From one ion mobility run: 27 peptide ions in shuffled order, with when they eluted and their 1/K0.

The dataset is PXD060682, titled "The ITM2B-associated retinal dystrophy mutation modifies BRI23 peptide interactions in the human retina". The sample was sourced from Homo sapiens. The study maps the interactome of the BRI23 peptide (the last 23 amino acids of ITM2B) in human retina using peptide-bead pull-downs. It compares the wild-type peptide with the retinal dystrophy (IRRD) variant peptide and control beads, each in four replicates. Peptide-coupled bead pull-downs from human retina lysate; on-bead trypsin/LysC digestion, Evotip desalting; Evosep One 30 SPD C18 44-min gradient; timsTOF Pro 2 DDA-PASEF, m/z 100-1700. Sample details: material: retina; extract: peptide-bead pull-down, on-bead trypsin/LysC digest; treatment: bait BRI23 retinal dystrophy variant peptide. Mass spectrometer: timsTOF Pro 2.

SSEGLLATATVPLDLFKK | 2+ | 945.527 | 41.0 min | 1.228
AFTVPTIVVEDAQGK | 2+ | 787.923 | 35.1 min | 1.058
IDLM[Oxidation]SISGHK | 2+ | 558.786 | 23.9 min | 0.915
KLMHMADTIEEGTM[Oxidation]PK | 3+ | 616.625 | 19.6 min | 0.897
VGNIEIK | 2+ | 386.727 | 13.2 min | 0.750
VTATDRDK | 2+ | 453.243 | 15.4 min | 0.793
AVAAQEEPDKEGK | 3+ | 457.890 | 5.5 min | 0.771
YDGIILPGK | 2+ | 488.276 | 25.1 min | 0.853
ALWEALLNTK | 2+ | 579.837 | 38.8 min | 0.912
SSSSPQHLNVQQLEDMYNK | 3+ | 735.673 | 29.8 min | 0.917
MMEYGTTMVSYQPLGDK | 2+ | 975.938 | 30.7 min | 1.171
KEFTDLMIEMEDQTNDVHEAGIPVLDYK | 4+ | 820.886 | 40.6 min | 1.052
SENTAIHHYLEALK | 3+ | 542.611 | 26.1 min | 0.882
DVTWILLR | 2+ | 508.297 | 40.4 min | 0.850
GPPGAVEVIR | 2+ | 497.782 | 17.8 min | 0.840
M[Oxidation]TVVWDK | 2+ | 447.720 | 21.4 min | 0.782
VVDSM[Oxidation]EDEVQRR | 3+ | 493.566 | 12.2 min | 0.780
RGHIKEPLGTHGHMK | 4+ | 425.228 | 5.2 min | 0.769
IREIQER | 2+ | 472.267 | 7.9 min | 0.827
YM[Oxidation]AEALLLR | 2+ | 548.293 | 33.0 min | 0.894
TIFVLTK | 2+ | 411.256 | 26.2 min | 0.775
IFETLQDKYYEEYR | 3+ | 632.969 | 28.5 min | 0.888
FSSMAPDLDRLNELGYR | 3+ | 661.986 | 33.4 min | 0.867
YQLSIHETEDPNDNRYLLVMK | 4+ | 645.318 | 31.0 min | 0.944
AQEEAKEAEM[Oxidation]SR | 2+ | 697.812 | 6.4 min | 0.995
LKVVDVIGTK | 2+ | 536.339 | 20.9 min | 0.893
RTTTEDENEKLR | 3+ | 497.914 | 5.4 min | 0.806